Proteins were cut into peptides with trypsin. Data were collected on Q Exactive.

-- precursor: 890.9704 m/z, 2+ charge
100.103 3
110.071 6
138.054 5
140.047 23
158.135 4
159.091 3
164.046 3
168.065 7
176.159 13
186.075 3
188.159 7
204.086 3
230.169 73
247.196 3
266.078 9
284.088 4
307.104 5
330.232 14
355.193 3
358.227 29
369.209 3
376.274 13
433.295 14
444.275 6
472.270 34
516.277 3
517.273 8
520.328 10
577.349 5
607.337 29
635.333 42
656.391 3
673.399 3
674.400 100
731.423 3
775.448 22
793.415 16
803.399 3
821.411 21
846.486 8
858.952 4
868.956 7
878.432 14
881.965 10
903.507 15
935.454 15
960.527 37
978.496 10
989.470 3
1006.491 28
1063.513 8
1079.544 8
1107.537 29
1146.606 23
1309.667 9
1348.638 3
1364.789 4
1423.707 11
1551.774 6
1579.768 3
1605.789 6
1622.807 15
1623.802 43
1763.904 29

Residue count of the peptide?
It contains 13 residues.

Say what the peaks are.
376.274 y1
433.295 y2
520.328 y3
577.349 y4
674.400 y5
775.448 y6
846.486 y7
903.507 y8
960.527 y9
1146.606 y10
1309.667 y11
1423.707 y12
358.227 b1
472.270 b2
635.333 b3
821.411 b4
878.432 b5
935.454 b6
1006.491 b7
1107.537 b8
1348.638 b11
656.391 y5-H2O
803.399 b4-H2O
989.470 b7-NH3
330.232 a1
444.275 a2
607.337 a3
793.415 a4
978.496 a7
1079.544 a8
881.965 prec-H2O++
159.091 W immonium
230.169 tag ion

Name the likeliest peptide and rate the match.
#1 (+229.16)-QNYWGGATPGSGK(+229.16), almost certain, 99%

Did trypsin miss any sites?
Zero missed sites.

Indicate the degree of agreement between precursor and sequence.
theoretical_mz=890.9728; error=-2.7 ppm.

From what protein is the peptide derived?
Uncharacterized protein (NEMVEDRAFT_v1g114261, A7SDE4), residues 9 to 21.